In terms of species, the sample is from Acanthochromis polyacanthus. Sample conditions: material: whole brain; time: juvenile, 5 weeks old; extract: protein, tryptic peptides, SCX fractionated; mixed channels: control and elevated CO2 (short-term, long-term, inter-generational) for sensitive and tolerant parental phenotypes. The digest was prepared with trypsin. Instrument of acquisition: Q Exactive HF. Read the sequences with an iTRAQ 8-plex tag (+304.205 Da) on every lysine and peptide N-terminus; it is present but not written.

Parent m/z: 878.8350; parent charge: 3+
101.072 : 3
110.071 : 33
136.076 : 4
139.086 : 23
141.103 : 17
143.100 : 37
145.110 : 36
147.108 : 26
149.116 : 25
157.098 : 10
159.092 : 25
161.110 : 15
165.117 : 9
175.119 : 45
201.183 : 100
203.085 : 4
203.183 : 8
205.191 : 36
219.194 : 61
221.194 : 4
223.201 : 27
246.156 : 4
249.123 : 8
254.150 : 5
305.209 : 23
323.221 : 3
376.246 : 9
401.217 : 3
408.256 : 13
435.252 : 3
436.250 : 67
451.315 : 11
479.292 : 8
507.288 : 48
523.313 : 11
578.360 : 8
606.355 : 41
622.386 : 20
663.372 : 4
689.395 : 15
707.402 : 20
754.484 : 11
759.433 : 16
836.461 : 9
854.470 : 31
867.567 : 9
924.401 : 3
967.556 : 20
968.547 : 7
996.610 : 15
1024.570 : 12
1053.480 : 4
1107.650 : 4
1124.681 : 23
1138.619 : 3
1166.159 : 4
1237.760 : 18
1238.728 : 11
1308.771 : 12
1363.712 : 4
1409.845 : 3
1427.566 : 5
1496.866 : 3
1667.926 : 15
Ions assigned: y1 at 175.119 | y3 at 754.484 | y4 at 867.567 | y5 at 996.610 | y7 at 1237.760 | y9 at 1409.845 | y10 at 1496.866 | y12 at 1667.926 | b1 at 436.250 | b2 at 507.288 | b3 at 606.355 | b4 at 707.402 | b5 at 854.470 | b6 at 967.556 | b7 at 1024.570 | b8 at 1138.619 | y6-NH3 at 1107.650 | b4-H2O at 689.395 | b5-H2O at 836.461 | a1 at 408.256 | a2 at 479.292 | a3 at 578.360 | TF internal at 249.123 | imm(Q) at 101.072 | cleaved tag at 305.209
ID: MAVTFIGNSTAIQELFKR (confidence 0.99)
Theoretical neutral mass: 2633.4825 Da; Mass error: +0.3 ppm; Backbone bonds with an ion: 14 of 17; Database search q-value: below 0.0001; Protein: Tubulin beta chain (A0A3Q1EK68); Location: 363-380; Organism: Acanthochromis polyacanthus; Stretches of unproven order: T10-A11, I12-Q13, F16-K17